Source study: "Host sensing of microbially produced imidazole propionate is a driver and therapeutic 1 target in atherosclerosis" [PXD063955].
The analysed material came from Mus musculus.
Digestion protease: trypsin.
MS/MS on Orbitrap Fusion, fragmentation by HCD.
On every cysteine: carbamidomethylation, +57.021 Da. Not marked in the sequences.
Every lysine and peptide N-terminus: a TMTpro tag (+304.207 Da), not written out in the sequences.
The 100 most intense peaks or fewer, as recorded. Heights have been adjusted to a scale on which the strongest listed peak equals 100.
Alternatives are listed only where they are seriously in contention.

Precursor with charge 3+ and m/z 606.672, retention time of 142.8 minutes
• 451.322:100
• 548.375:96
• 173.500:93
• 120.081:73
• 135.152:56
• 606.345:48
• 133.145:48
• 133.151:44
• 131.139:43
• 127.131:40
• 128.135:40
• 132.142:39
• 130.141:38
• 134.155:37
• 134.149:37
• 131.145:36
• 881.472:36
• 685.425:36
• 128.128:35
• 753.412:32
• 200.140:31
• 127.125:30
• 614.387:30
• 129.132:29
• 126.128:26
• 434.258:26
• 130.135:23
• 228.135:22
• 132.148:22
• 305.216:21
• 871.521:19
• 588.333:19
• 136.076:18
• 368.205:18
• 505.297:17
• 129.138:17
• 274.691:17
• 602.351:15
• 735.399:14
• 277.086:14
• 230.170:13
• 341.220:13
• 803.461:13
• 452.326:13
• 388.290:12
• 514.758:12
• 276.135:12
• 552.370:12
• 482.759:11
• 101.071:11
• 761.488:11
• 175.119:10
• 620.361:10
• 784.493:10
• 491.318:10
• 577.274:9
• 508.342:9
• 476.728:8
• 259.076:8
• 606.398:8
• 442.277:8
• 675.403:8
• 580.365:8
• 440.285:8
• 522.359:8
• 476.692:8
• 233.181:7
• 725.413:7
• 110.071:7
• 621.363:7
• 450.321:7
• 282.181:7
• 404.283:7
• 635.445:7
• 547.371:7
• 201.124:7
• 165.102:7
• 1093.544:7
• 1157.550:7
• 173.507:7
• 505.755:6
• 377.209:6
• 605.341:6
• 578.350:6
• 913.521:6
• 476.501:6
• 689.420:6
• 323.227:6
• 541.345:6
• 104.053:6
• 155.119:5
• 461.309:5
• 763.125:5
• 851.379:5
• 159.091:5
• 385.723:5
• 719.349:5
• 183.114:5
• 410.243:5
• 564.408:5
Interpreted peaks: 101.07 immonium Q, 104.05 immonium M, 120.08 immonium F, 126.13 reporter ion, 127.13 reporter ion, 127.13 reporter ion, 128.13 reporter ion, 128.14 reporter ion, 129.13 reporter ion, 129.14 reporter ion, 130.14 reporter ion, 130.14 reporter ion, 131.14 reporter ion, 131.15 reporter ion, 132.14 reporter ion, 132.15 reporter ion, 133.15 reporter ion, 133.15 reporter ion, 134.15 reporter ion, 134.16 reporter ion, 135.15 reporter ion, 274.69 y2++, 305.22 intact tag, 434.26 b1+, 451.32 y1+, 452.33 y1+ isotope, 505.30 b2+, 548.38 y2+, 578.35 a3+, 588.33 b3-H2O+, 725.41 a4+, 735.40 b4-H2O+, 753.41 b4+, 881.47 b5+, 1157.55 b7+
ID: EATFQM(ox)ELPK (firm)
PTMs: oxidation on M6
Calculated monoisotopic mass: 1816.9890 Da
Explained intensity: 60%
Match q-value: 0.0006
Protein match: Inter-alpha-trypsin inhibitor heavy chain H4 (ITIH4, Q3T052)
Location: 67-76
Taxon: Bos taurus
Observed mass: 1816.994 Da
Order not fixed by the main ion series: T3-F4, M6-E7